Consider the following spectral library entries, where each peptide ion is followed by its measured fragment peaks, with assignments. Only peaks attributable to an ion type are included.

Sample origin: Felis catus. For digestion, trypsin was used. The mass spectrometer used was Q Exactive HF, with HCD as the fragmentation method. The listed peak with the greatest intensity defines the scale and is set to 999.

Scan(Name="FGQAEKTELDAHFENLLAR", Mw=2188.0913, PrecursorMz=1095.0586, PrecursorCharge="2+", masses=[1528.780, 1070.578, 175.119, 333.156, 1185.602, 1427.727, 1298.693, 999.537, 1656.885, 862.484, 240.135, 586.373, 404.195, 828.941, 1785.911, 533.235, 246.156, 715.411, 186.087, 201.087, 257.124, 205.097, 762.381, 386.171, 359.241, 200.103, 1086.042, 1119.526, 1004.505, 258.144, 516.210, 891.416, 893.457, 1511.753, 1856.955], heights=[999, 959, 689, 656, 619, 488, 478, 444, 400, 341, 279, 276, 261, 237, 187, 166, 162, 159, 153, 146, 142, 141, 138, 129, 129, 128, 127, 120, 117, 116, 115, 115, 111, 107, 102], assignment=["y13", "y9", "y1", "b3", "y10", "y12", "y11", "y8", "y14", "y7", "internal EK-H2O", "y5", "b4", "y14²⁺", "y15", "b5", "y2", "y6", "internal GQ", "internal AE", "internal GQA", "b2", "b7", "internal GQAE", "y3", "internal QA", "precursor-H2O²⁺", "b10", "b9", "internal EK", "b5-NH3", "b8", "y15²⁺", "y13-NH3", "y16"])
Estimated confidence: 99%

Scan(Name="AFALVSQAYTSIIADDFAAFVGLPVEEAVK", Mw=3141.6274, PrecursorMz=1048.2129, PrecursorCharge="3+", masses=[771.428, 290.150, 941.532, 219.113, 526.251, 403.235, 326.174, 455.215, 625.319, 191.118, 1187.674, 302.099, 147.113, 502.307, 330.132, 788.427, 1040.604, 575.307, 446.262, 375.238, 300.157, 334.139, 884.512, 1234.641, 246.182, 304.166, 589.333, 317.217], heights=[999, 919, 675, 623, 487, 396, 369, 358, 345, 254, 227, 211, 203, 186, 166, 123, 123, 104, 103, 94, 94, 93, 93, 93, 90, 87, 81, 78], assignment=["y7", "b3", "y9", "b2", "internal PVEEA", "b4", "internal PVE", "internal PVEE", "internal PVEEAV", "a2", "y11", "internal ADD", "y1", "b5", "internal EEA", "b8", "y10", "y5", "y4", "a4", "internal IAD", "internal DFA", "y8", "b12-H2O", "y2", "internal FVG", "b6", "y3"])
Estimated confidence: 99%